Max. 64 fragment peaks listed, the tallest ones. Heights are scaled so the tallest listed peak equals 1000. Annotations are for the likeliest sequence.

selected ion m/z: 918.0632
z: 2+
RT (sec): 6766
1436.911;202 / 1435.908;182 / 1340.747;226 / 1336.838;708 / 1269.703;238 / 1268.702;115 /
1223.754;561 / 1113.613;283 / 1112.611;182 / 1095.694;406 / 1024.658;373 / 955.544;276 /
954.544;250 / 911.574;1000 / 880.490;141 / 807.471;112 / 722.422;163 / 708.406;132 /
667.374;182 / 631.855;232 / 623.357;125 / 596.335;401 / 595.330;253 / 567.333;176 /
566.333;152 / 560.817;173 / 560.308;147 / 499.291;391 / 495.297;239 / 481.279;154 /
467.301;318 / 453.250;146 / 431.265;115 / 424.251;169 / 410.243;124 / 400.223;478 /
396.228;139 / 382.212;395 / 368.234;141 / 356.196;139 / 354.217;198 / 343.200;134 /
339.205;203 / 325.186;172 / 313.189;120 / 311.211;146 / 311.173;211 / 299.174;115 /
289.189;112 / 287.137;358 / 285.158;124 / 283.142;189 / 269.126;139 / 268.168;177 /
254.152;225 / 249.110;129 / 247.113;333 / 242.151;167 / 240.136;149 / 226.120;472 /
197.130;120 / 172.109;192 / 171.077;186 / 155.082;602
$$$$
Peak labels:
  269.126 b3-H2O
  287.137 b3
  313.189 int(AQL)
  382.212 b4-H2O
  400.223 b4
  410.243 int(QALP)
  481.279 b5-H2O
  499.291 b5
  722.422 b7-H2O
  911.574 y8
  1024.658 y9
  1095.694 y10
  1223.754 y11
  1336.838 y12
  1435.908 y13
  1436.911 y13 isotope
Proposed peptides: {"SAQLVIQALPSVLINIR": "very likely, 90%"}
Elemental formula: C83H147N23O23 | Error: +4.3 ppm | Taxon: Homo sapiens | Order not fixed by the main ion series: S1-Q3, P10-R17

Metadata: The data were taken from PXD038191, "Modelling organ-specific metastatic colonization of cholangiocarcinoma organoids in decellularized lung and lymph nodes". Sample: Homo sapiens. Sample conditions: material: decellularized lung tissue. Protease for the digest: trypsin. Instrument: Orbitrap Fusion Lumos, HCD.